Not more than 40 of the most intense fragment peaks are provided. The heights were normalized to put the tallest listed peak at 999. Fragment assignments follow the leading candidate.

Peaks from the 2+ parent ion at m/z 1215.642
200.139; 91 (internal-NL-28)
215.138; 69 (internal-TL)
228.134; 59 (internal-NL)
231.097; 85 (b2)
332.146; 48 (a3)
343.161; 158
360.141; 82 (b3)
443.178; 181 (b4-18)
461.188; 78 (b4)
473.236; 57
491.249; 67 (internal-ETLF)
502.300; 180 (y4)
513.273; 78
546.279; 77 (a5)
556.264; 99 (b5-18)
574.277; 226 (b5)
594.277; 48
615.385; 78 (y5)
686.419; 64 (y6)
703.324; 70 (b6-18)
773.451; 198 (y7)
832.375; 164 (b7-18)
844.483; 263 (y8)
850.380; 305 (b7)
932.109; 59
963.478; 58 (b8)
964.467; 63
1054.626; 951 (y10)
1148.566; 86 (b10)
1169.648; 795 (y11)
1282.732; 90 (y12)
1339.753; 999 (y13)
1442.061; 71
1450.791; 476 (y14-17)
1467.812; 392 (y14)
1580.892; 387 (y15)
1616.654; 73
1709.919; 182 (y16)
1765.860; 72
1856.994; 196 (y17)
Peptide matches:
- TEETLFEIQGIDPIASAIQNLK - 99%
Modified residues: none
Theoretical neutral mass: 2429.2690 Da
Intensity explained: 91%
Backbone bonds with an ion: 16 of 21
From protein: TRAF family member-associated NF-kappa-B activator (TANK, Q92844)
Position in protein: 283-304
Organism: Homo sapiens
Neutral mass: 2429.269 Da
Residues the ladder does not order: T1-E2, P13-I14, Q19-K22

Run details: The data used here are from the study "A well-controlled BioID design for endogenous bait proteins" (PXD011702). The sample was taken from Homo sapiens. Recorded for this sample: strain: HCT116; material: cells; treatment: doxorubicin and biotin; dose: doxorubicin 1 µM; biotin 50 µM; time: 24 h; medium: McCoy's 5A with dialyzed FBS; extract: streptavidin enrichment of biotinylated proteins. The digesting enzyme was trypsin. For these measurements the instrument was Q Exactive. Fragments with a clear isotope pattern were recalculated as singly charged ions.